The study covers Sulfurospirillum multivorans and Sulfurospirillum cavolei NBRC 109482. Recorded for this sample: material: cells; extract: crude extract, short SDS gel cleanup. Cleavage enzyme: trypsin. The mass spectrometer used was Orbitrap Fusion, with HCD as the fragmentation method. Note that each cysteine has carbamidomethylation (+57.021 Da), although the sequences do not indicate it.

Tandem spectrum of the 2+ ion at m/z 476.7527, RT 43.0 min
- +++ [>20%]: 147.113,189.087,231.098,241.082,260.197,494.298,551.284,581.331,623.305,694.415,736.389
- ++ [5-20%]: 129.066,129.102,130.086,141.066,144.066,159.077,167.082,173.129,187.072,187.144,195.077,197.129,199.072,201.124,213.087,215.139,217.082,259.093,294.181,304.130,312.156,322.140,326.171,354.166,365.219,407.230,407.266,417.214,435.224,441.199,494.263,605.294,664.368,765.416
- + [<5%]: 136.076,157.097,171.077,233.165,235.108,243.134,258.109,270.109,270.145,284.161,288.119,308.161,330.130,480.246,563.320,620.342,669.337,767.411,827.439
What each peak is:
- 147.113: y1 +K
- 260.197: y2 +I
- 407.266: y3 +F
- 494.298: y4 +S
- 581.331: y5 +S
- 694.415: y6 +I
- 259.093: b2 +EE
- 129.102: y1-H2O
- 130.086: y1-NH3
- 563.320: y5-H2O
- 241.082: b2-H2O
- 354.166: b3-H2O
- 441.199: b4-H2O
- 231.098: a2
- 173.129: internal IS-CO
- 201.124: internal IS
- 215.139: internal EI-CO
- 235.108: internal SF
- 243.134: internal EI
- 304.130: internal SSF-H2O
- 322.140: internal SSF
- 435.224: internal ISSF
Best hit: EEISSFIK, 99%
Explained intensity: 53%
Backbone bonds with an ion: 6 of 7
From protein: Succinate--CoA ligase [ADP-forming] subunit beta (sucC, A0AA86AL55)
Position in protein: 172-179